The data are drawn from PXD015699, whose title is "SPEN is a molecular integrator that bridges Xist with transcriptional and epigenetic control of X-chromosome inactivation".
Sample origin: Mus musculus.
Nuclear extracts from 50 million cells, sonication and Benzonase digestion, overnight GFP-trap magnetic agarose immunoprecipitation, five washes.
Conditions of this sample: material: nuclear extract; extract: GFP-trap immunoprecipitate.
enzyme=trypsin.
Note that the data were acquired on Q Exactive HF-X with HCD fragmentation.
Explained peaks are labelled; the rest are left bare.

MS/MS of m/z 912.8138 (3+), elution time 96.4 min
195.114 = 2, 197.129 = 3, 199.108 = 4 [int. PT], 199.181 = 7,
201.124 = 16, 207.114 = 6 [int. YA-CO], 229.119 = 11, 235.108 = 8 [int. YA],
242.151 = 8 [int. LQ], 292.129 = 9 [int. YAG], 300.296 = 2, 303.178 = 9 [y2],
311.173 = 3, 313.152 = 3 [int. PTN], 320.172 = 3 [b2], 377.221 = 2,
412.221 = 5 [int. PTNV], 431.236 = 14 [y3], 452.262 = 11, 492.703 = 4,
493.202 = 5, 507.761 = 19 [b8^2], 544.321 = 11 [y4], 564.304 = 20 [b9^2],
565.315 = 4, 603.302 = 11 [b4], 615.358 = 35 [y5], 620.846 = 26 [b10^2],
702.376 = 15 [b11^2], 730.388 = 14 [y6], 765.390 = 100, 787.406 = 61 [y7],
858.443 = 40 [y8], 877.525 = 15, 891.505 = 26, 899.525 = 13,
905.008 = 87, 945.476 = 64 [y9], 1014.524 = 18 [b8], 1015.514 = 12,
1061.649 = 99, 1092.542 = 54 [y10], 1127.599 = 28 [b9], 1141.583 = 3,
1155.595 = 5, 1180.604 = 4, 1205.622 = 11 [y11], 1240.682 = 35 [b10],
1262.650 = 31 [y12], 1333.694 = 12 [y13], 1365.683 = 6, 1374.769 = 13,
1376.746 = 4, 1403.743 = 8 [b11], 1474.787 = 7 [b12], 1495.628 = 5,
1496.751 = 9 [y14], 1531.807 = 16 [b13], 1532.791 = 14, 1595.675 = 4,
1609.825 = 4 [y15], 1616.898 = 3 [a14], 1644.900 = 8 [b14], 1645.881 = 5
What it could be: {"RYPWPTNVLLYAGLFSAGDALQQR": "99%"}
Molecular formula: C127H190N34O34
Calculated mass: 2735.4184 Da
Mass error: +0.4 ppm
Matched intensity: 56%
Bond coverage: 17 of 23
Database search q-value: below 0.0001
Protein: Mpv17-like protein (Mpv17l, Q99MS3)
Organism: Mus musculus
Observed mass: 2735.420 Da